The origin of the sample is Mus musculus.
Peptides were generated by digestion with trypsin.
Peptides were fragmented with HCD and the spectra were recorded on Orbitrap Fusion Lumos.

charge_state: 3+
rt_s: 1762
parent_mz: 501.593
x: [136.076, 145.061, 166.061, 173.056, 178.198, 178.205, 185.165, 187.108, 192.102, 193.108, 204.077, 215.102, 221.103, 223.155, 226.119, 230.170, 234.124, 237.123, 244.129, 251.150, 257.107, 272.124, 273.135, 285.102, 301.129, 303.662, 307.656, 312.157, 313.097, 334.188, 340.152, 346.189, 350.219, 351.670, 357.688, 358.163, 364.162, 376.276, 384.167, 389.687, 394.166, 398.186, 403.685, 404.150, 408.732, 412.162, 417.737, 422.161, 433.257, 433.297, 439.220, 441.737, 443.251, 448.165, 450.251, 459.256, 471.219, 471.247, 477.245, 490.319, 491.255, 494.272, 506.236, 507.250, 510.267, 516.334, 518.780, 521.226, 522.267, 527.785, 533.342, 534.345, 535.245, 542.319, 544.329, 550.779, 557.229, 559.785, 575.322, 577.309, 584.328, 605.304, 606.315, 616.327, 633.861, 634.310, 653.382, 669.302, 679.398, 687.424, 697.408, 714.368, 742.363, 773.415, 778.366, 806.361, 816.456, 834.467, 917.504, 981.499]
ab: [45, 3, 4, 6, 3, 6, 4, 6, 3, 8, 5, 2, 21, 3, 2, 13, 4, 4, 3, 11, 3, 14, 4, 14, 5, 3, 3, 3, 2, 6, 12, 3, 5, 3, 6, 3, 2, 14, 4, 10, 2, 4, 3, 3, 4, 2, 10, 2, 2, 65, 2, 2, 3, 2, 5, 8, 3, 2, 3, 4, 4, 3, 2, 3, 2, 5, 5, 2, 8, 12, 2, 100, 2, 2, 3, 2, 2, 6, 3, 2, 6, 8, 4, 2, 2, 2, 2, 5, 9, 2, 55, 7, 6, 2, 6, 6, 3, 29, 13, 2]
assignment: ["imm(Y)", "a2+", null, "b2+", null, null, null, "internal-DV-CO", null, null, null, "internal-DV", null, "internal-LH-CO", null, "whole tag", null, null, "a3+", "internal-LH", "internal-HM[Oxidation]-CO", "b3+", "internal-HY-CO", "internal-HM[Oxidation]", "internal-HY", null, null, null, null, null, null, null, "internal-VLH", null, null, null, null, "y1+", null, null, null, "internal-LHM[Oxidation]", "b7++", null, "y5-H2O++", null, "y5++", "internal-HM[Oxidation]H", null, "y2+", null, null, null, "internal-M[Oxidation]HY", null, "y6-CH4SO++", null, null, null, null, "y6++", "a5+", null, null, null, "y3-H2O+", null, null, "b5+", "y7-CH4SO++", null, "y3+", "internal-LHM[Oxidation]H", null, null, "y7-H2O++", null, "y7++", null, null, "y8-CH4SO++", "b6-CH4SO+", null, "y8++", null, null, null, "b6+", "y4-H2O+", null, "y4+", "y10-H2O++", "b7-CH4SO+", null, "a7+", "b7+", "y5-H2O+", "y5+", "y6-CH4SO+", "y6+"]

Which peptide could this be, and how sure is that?
1. GDVLHM[Oxidation]HYTGK[TMT6plex] (confident, 99%)

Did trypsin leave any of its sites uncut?
Zero.

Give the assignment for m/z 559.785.
At m/z 559.785: y7++, corresponding to the last 7 residues (HMHYTGK), charge 2+.

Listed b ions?
b2, b3, b5, b6 and b7.